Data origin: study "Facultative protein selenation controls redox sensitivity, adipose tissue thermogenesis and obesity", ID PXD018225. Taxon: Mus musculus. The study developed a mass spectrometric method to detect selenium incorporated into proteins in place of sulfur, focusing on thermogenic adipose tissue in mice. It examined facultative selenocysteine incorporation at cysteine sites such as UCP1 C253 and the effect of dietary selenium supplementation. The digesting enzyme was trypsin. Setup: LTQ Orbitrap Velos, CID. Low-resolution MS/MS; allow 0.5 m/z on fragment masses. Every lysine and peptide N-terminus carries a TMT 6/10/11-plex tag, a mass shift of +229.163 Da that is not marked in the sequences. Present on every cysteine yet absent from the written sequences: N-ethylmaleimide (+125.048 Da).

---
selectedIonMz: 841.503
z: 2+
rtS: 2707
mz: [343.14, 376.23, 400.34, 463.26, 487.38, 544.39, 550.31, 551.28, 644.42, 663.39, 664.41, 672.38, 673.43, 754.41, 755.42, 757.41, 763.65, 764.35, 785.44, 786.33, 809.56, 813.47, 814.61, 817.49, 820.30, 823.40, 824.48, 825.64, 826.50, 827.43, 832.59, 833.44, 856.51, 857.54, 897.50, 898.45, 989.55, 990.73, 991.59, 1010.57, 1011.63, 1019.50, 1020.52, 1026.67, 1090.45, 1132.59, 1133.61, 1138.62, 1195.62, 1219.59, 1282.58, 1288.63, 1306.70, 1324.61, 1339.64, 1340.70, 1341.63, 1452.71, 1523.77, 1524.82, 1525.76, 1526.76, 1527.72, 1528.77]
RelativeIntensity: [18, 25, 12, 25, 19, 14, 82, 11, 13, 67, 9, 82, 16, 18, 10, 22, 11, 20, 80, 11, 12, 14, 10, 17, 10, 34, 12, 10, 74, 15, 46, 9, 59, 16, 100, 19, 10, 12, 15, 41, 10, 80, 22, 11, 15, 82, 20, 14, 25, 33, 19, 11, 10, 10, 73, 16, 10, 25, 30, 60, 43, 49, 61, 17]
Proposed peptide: LGSGQIAYISSK 99%
Bond coverage: 11 of 11; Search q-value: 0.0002; Taxon: Mus musculus
Marked peaks: y1+ (376.23), y2+ (463.26), y3+ (550.31), y4+ (663.39), y5+ (826.50), y6+ (897.50), y7+ (1010.57), y8+ (1138.62), y9+ (1195.62), y10+ (1282.58), y11+ (1339.64), b1+ (343.14), b2+ (400.34), b3+ (487.38), b4+ (544.39), b5+ (672.38), b6+ (785.44), b7+ (856.51), b8+ (1019.50), b9+ (1132.59), b10+ (1219.59), b11+ (1306.70), b11-H2O+ (1288.63), a5+ (644.42), a6+ (757.41), precursor-H2O++ (832.59), y3+ iso1 (551.28), y4+ iso1 (664.41), b5+ iso1 (673.43), b6+ iso1 (786.33), y5+ iso1 (827.43), b7+ iso1 (857.54), y6+ iso1 (898.45), y7+ iso1 (1011.63), b8+ iso1 (1020.52), b9+ iso1 (1133.61), y11+ iso1 (1340.70)